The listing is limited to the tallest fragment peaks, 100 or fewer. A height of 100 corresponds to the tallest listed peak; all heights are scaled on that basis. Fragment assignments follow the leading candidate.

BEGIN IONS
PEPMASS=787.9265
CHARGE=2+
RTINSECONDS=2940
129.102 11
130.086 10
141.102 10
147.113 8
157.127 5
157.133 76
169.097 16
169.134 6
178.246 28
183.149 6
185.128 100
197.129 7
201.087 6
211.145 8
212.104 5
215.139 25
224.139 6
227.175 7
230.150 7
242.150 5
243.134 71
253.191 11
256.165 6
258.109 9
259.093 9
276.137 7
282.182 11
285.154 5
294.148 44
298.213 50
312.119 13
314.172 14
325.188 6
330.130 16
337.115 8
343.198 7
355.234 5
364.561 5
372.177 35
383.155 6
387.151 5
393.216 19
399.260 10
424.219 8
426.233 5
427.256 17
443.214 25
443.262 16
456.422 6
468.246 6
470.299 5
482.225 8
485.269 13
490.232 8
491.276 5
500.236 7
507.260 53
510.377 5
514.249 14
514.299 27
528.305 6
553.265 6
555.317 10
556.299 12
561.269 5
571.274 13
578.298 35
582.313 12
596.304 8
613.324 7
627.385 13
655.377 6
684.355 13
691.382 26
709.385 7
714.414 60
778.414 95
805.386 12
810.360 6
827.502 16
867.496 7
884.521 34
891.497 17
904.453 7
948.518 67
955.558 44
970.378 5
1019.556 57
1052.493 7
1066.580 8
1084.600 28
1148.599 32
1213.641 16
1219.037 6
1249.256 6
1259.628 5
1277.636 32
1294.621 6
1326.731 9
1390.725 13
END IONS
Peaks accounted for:
- 185.128: b2
- 778.414: y7
- 157.133: a2
- 243.134: internal LE
- 948.518: y9
- 714.414: y7-CH4SO
- 1019.556: y10
- 507.260: y4
- 298.213: b3
- 955.558: y10-CH4SO
- 294.148: y2
- 372.177: internal LEE
- 578.298: y5
- 884.521: y9-CH4SO
- 1148.599: y11
- 1277.636: y12
- 1084.600: y11-CH4SO
- 514.299: y5-CH4SO
- 691.382: y6
- 215.139: internal LE-CO
- 443.214: internal LEEA
- 393.216: y3
- 427.256: b4
- 891.497: y8
- 330.130: internal EEA
- 1213.641: y12-CH4SO
- 827.502: y8-CH4SO
- 443.262: y4-CH4SO
- 1390.725: y13
- 312.119: internal EEA-H2O
- 627.385: y6-CH4SO
- 684.355: b7
- 556.299: b5
- 129.102: y1-H2O
- 130.086: y1-NH3
- 399.260: a4
- 259.093: internal EE
- 1326.731: y13-CH4SO
- 258.109: internal EAG
- 490.232: y4-NH3
- 147.113: y1
- 227.175: internal IL
- 230.150: y2-CH4SO
- 276.137: y2-H2O
- 201.087: internal EA
- 528.305: a5
- 1259.628: y12-H2O
- 561.269: y5-NH3
- 285.154: internal ANV
- 242.150: internal AGI
- 387.151: internal EEAG
Interpretation: AILEEAGISLANVM[+15.9949]K
Confidence: 0.99
Competing matches: none found
Modifications: oxidation on M14
Chemical formula: C68H119N17O23S
Calculated monoisotopic mass: 1573.8385 Da
Error: -0.1 ppm
Share of listed intensity explained: 77%
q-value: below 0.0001
Measured neutral mass: 1573.838 Da
Order not shown by the fragments: A1-I2

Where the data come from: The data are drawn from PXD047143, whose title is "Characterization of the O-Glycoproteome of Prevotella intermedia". organism=Prevotella intermedia ATCC 25611 = DSM 20706. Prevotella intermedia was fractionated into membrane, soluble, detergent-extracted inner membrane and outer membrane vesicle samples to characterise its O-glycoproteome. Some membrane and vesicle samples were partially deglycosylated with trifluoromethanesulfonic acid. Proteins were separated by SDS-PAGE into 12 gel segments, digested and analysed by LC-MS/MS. Experimental condition: strain: ATCC 25611. The protein sample was treated with trypsin for digestion. The mass spectrometer was Orbitrap Fusion Lumos.